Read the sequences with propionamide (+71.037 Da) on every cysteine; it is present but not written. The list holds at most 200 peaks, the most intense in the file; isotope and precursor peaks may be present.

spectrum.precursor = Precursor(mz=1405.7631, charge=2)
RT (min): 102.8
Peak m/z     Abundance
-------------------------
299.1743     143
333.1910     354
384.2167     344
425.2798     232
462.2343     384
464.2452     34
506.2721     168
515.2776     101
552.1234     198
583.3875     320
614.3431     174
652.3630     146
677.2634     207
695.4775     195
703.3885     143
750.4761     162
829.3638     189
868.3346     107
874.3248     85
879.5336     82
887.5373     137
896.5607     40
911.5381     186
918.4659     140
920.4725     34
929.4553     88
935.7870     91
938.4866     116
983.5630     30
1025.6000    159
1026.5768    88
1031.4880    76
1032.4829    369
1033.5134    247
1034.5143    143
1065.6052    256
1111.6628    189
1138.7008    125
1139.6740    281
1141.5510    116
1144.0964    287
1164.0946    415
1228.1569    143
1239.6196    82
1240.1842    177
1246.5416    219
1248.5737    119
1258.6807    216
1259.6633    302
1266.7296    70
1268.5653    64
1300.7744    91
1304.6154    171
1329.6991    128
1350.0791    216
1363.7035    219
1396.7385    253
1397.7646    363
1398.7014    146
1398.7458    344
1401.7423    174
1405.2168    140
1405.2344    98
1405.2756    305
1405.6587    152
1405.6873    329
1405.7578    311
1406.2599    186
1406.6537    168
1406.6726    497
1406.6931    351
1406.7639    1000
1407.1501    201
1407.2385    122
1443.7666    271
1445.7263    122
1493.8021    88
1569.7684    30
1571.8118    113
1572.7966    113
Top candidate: IIELLNVTELTQNALINDELVEWK 0.90
Theoretical neutral mass: 2809.5113 Da | Bond coverage: 11 of 23 | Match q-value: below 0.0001 | Measured neutral mass: 2809.512 Da
Fragment annotation: 333.1910 = y(2), 462.2343 = y(3), 918.4659 = y(7), 1032.4829 = y(8), 1258.6807 = y(10), 1329.6991 = y(11), 1443.7666 = y(12), 1571.8118 = y(13), 1228.1569 = y(21) 2+, 896.5607 = b(8), 1025.6000 = b(9), 879.5336 = b(8)-NH3, 1396.7385 = precursor-H2O 2+, 299.1743 = internal-NAL

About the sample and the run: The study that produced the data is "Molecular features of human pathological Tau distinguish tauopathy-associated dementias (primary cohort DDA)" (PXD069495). The sample comes from Homo sapiens. Sample details: material: cerebral cortex; clinical group: chronic traumatic encephalopathy; extract: sarkosyl-insoluble fraction. Proteins were proteolysed with trypsin. Instrument = timsTOF Pro.